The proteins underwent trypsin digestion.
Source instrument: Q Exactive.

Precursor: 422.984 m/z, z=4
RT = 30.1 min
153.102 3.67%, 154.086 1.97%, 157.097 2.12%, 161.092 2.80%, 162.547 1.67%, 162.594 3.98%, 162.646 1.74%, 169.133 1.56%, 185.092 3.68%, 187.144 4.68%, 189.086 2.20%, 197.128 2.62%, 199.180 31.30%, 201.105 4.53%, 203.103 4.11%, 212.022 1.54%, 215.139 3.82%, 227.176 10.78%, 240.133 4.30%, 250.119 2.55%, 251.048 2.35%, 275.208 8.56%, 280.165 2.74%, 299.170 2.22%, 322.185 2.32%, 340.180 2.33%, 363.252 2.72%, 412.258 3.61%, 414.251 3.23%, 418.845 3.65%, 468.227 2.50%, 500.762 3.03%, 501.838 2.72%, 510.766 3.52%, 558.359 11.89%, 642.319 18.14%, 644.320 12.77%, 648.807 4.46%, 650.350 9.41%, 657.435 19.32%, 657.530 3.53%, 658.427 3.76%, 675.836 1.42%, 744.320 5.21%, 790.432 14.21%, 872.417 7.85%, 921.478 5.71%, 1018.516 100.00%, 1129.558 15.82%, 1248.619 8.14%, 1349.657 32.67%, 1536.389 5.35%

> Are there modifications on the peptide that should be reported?
None.

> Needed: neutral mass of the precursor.
The neutral mass is 1687.907 Da, from (m/z − 1.00728) × 4.

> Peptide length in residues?
It has 14 residues.

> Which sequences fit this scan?
IILTTEPMKEEEKK [confident, 99%]

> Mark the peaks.
y2+	275.21
y6+	790.43
y7+	921.48
y8+	1018.52
y8+++	340.18
y10+	1248.62
y11+	1349.66
b2+	227.18
y5-H2O+	644.32
y8-H2O++	500.76
y9-H2O+	1129.56
a2+	199.18
int TT-H2O	185.09
int LT-CO	187.14
int LT-H2O	197.13
int TT	203.10
int LT	215.14
int PMKEEE	744.32